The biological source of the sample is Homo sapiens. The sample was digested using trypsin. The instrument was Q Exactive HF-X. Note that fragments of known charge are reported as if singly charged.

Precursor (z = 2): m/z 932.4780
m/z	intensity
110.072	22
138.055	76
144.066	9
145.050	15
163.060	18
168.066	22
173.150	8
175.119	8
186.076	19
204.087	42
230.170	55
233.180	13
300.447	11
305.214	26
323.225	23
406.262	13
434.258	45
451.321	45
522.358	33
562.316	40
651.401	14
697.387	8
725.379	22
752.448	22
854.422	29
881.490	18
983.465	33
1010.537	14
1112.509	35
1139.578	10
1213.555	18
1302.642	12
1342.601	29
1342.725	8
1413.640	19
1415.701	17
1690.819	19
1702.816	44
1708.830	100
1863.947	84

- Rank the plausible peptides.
  [+304.2071]-EQYEEETEAK[+304.2071]
Confidence in the match: 99%
Close rivals: nothing close

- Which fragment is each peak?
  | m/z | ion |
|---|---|
| 305.214 | tag ion |
| 406.262 | a1 |
| 434.258 | b1 |
| 451.321 | y1 |
| 522.358 | y2 |
| 562.316 | b2 |
| 651.401 | y3 |
| 697.387 | a3 |
| 725.379 | b3 |
| 752.448 | y4 |
| 854.422 | b4 |
| 881.490 | y5 |
| 983.465 | b5 |
| 1010.537 | y6 |
| 1112.509 | b6 |
| 1139.578 | y7 |
| 1213.555 | b7 |
| 1302.642 | y8 |
| 1342.601 | b8 |
| 1413.640 | b9 |
| 1863.947 | prec |

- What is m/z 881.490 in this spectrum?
  m/z: 881.490 | Ion: y5 | Description: the last 5 residues (ETEAK), charge 1+

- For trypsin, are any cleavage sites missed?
  There are none.